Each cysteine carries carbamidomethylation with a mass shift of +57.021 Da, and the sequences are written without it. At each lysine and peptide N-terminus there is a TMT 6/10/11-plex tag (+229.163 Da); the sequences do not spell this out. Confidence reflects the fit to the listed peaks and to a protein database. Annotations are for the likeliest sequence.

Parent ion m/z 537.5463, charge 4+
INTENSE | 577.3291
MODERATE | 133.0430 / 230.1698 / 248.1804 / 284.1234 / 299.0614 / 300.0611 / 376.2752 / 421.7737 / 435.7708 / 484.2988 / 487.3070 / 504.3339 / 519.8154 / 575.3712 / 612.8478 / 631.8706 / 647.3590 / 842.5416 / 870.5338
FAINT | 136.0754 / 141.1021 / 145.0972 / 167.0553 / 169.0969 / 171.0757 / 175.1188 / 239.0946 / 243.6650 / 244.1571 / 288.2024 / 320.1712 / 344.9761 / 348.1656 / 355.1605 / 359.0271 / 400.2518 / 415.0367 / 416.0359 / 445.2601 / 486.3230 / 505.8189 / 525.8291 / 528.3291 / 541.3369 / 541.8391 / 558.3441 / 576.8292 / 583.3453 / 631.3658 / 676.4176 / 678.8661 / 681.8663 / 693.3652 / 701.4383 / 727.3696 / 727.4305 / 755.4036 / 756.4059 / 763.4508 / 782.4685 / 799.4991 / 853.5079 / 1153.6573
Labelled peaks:
- y(1), 376.28
- y(2), 504.33
- y(3), 575.37
- y(4), 676.42
- y(5), 763.45
- b(6), 799.50
- b(6)²⁺, 400.25
- b(7), 870.53
- b(7)²⁺, 435.77
- b(8)²⁺, 484.30
- b(9)²⁺, 519.82
- b(10), 1153.66
- b(10)²⁺, 577.33
- b(11)²⁺, 612.85
- y(2)-H2O, 486.32
- y(2)-NH3, 487.31
- y(2)-NH3²⁺, 244.16
- y(3)-NH3, 558.34
- b(6)-NH3, 782.47
- b(7)-NH3, 853.51
- b(13)-H2O²⁺, 727.37
- a(7), 842.54
- internal AP-CO, 141.10
- internal AP, 169.10
- internal PAD, 284.12
- internal APAD, 355.16
- imm. C(cam), 133.04
- tag ion, 230.17
Proposed peptide: RVGLSGAPADACSTAQK - firm
Modifications: only the fixed ones
Formula: C84[13C]8H157N25[15N]2O29S
Calculated mass: 2146.1570 Da
Precursor error: -0.4 ppm
Intensity explained: 70%
Bonds covered: 11 of 16
Protein match: N-acylneuraminate cytidylyltransferase (CMAS, Q8NFW8)
Neutral mass: 2146.156 Da

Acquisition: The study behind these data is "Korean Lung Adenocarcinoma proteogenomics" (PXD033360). This one is from Homo sapiens. The proteins were cleaved with trypsin. MS instrument: Q Exactive | fragmentation: HCD.